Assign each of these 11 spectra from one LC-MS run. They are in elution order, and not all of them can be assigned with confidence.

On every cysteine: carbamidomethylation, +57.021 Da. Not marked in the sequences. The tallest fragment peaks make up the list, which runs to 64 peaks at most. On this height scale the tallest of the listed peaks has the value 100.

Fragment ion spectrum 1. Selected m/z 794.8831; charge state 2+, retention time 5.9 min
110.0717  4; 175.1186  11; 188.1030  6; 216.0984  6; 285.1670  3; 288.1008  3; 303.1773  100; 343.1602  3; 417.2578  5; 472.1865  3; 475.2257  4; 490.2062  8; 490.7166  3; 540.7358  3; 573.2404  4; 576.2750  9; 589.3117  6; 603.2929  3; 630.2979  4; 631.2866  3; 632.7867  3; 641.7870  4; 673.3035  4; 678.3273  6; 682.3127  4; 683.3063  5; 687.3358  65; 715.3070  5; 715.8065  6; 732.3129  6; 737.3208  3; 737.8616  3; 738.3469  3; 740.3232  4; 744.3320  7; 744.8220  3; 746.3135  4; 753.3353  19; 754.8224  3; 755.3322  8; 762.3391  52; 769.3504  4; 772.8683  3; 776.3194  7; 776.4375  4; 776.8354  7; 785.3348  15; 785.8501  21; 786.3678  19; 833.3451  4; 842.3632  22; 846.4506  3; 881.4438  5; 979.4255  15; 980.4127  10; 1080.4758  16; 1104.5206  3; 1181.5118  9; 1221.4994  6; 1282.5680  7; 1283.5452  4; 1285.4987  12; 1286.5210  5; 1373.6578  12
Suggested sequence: NTPATEEEKGDKNR, 85%
Matched peaks: y1 = 175.1186, y3 = 417.2578, y5 = 589.3117, y7 = 846.4506, y9 = 1104.5206, y10²⁺ = 603.2929, y12 = 1373.6578, y12²⁺ = 687.3358, y13²⁺ = 737.8616, b2 = 216.0984, y11-NH3²⁺ = 630.2979, y12-H2O²⁺ = 678.3273, b12-H2O = 1282.5680, b12-H2O²⁺ = 641.7870, a2 = 188.1030, precursor-NH3²⁺ = 786.3678

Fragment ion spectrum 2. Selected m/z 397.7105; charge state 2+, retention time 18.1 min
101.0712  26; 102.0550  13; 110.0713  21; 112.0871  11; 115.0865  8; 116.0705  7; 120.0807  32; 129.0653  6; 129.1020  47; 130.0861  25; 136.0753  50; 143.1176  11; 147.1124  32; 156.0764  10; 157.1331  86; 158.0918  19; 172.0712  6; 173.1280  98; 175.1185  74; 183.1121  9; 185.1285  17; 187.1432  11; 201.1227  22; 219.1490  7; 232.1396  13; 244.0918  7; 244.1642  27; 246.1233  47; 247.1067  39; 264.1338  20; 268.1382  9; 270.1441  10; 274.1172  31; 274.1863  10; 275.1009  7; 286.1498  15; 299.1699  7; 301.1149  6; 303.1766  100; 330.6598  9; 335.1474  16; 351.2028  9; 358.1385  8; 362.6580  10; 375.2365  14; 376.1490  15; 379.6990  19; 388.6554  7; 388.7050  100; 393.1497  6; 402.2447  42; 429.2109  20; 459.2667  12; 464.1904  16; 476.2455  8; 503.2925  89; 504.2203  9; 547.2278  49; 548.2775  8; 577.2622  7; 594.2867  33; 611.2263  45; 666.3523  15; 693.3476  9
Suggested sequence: QYTVGAR, 95%
Matched peaks: y1 = 175.1185, y3 = 303.1766, y4 = 402.2447, y5 = 503.2925, y6 = 666.3523, y1-NH3 = 158.0918, y3-NH3 = 286.1498, b2-H2O = 274.1172, b2-NH3 = 275.1009, b3-NH3 = 376.1490, a1 = 101.0712, a2 = 264.1338, precursor-H2O²⁺ = 388.7050, imm R-NH3 = 112.0871, imm Y = 136.0753

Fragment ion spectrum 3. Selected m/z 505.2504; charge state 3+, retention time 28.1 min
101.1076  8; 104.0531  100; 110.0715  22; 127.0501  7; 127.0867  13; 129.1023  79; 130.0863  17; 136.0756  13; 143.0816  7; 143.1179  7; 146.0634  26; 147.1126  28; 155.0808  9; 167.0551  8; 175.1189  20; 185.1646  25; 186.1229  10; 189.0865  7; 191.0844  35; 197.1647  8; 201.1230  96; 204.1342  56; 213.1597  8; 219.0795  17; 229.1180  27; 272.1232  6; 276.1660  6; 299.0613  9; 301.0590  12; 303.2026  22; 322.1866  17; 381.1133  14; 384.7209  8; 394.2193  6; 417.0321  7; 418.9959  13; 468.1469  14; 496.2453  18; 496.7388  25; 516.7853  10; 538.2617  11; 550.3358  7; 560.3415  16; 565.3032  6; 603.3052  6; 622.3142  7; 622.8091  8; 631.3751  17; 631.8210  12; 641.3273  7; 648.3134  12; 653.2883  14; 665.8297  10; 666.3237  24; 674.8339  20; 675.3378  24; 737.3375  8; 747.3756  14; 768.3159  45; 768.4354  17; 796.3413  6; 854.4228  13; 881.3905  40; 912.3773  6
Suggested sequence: no confident match

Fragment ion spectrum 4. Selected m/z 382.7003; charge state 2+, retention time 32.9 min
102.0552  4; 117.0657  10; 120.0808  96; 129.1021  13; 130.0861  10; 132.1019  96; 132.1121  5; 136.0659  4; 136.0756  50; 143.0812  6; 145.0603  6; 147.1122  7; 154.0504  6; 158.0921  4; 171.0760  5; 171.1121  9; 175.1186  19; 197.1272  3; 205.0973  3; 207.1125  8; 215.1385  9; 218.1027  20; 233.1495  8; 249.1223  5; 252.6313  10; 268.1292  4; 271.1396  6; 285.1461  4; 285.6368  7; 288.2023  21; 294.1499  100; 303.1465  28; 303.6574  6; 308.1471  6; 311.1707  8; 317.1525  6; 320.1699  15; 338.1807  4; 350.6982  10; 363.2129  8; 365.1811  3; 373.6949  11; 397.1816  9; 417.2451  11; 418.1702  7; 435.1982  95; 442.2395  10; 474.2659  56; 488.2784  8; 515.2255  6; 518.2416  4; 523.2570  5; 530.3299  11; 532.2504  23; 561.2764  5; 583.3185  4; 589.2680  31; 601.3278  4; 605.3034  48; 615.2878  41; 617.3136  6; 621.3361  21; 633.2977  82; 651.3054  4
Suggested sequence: unassigned

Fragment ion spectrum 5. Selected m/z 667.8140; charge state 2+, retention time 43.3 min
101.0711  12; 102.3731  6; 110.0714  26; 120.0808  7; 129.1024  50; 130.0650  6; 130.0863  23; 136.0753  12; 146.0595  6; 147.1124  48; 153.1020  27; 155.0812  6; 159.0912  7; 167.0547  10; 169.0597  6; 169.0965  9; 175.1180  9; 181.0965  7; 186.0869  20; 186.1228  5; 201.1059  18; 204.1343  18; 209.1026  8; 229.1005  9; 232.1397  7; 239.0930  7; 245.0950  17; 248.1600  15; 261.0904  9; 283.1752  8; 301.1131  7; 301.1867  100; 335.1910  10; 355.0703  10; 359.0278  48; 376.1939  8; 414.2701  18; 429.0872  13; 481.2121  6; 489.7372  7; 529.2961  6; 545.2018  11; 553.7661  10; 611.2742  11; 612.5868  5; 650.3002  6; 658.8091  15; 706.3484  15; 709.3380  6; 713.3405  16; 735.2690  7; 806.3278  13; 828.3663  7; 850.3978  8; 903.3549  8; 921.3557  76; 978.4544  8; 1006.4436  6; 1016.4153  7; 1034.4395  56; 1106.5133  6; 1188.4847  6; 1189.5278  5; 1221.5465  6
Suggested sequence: EREEFDDLPGK, 95%
Matched peaks: y1 = 147.1124, y2 = 204.1343, y3 = 301.1867, y4 = 414.2701, y5 = 529.2961, b6 = 806.3278, b7 = 921.3557, b8 = 1034.4395, y1-H2O = 129.1024, y1-NH3 = 130.0863, y2-H2O = 186.1228, y3-H2O = 283.1752, a8 = 1006.4436, precursor-H2O²⁺ = 658.8091, int(PG) = 155.0812, imm F = 120.0808

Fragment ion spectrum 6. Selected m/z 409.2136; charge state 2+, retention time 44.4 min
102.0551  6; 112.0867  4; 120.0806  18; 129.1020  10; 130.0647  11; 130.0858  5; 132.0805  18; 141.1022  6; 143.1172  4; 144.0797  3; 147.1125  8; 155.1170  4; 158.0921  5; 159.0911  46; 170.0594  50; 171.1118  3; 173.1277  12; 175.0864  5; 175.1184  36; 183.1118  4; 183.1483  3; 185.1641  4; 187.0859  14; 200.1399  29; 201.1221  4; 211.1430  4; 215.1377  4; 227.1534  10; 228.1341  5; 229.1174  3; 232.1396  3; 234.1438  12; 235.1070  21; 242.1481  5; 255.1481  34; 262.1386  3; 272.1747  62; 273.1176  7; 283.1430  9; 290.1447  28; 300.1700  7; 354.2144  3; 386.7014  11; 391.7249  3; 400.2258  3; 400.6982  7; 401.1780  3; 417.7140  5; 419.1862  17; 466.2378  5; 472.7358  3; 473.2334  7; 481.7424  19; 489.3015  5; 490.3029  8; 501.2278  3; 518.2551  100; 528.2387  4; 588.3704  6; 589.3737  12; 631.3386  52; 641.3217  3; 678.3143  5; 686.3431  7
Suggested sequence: no reliable match

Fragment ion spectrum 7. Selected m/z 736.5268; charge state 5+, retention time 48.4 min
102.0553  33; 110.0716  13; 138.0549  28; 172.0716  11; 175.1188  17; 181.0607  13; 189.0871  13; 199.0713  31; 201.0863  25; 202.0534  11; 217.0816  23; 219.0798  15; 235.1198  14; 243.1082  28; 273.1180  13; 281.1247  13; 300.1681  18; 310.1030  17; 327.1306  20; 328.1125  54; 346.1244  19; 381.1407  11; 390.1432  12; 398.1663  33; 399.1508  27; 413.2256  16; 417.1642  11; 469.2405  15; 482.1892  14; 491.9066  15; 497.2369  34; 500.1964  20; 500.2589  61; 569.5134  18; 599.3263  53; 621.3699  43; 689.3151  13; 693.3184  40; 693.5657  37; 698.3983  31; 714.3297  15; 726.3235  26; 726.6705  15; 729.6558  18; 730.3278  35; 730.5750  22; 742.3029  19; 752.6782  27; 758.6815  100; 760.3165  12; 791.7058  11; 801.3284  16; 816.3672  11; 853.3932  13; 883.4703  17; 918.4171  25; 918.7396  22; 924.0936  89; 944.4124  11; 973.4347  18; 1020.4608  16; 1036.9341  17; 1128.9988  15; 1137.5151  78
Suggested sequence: no confident match

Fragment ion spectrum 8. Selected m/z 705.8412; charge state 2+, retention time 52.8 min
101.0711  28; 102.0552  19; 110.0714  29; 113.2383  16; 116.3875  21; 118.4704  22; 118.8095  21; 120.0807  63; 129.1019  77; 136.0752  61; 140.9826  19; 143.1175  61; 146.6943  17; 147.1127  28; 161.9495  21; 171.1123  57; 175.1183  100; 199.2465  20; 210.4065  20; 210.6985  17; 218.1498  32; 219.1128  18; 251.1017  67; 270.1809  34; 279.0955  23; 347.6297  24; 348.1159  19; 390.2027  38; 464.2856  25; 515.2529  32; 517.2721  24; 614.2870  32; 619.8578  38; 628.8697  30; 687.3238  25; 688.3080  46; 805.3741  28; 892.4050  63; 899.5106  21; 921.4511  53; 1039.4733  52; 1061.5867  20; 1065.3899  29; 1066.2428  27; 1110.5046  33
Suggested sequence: not identified

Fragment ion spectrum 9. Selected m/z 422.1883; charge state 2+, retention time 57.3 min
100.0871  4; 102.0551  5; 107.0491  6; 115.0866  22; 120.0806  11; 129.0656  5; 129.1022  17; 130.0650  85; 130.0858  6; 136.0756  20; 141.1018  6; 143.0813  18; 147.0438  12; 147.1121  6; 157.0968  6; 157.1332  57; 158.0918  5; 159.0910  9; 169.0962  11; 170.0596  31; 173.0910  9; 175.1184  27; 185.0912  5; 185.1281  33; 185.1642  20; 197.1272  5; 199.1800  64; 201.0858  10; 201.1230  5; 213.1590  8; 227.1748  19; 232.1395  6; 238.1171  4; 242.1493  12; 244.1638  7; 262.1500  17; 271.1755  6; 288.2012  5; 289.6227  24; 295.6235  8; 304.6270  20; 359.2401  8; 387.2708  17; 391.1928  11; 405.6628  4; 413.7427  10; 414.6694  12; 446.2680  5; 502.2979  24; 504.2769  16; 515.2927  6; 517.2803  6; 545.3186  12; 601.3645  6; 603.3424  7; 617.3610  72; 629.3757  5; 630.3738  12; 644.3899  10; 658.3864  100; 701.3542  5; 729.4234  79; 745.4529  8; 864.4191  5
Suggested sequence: unassigned
Several fragments fit a peptide of similar m/z: IAGVDVLR (2+), giving y1 = 175.1184, b2 = 185.1281, b3 = 242.1493, y2 = 288.2012, y3 = 387.2708, y4 = 502.2979, y5 = 601.3645, y6 = 658.3864, y7 = 729.4234

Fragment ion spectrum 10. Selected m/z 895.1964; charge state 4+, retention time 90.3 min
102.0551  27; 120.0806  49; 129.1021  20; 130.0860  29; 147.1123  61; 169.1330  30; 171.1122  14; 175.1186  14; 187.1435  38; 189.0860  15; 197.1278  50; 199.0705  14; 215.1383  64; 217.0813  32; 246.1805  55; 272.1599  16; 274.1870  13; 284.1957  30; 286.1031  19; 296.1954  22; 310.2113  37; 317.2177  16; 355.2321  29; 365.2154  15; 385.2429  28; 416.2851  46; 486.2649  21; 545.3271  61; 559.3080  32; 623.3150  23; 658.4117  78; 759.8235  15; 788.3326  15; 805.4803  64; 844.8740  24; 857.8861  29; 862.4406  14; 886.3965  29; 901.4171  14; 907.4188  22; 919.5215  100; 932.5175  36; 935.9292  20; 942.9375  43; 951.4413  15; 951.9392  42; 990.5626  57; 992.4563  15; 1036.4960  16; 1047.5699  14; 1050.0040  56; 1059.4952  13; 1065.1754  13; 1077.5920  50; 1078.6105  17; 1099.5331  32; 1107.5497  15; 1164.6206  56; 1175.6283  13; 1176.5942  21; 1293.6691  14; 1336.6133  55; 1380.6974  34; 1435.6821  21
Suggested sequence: not identified

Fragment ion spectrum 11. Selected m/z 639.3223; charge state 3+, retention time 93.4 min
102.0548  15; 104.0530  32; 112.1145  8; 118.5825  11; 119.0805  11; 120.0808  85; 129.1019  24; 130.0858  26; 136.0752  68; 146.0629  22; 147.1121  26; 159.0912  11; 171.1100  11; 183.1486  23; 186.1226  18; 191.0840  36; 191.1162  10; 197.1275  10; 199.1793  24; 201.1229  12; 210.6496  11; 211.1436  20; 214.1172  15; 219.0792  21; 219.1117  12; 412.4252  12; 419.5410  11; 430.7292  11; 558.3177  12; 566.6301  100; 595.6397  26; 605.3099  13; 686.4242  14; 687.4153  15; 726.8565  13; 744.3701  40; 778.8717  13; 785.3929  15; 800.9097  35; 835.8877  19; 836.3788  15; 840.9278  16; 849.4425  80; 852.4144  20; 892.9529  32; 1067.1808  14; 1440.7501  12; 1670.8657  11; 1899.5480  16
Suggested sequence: unknown

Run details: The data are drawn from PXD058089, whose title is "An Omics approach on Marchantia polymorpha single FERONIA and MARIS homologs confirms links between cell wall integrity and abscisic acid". This sample is of Marchantia polymorpha origin. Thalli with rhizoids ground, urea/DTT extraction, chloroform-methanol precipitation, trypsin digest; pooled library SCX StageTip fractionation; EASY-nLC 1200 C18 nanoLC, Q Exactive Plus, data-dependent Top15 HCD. The sample: run type: fraction series; material: thallus with rhizoids; pooled conditions: Tak-1, Tak-2, Mpfer-1, Mpmri-1; extract: strong cation exchange fractionation; fraction: SCX fraction 7. Protein digestion was performed with trypsin. MS/MS on Q Exactive Plus, fragmentation by HCD.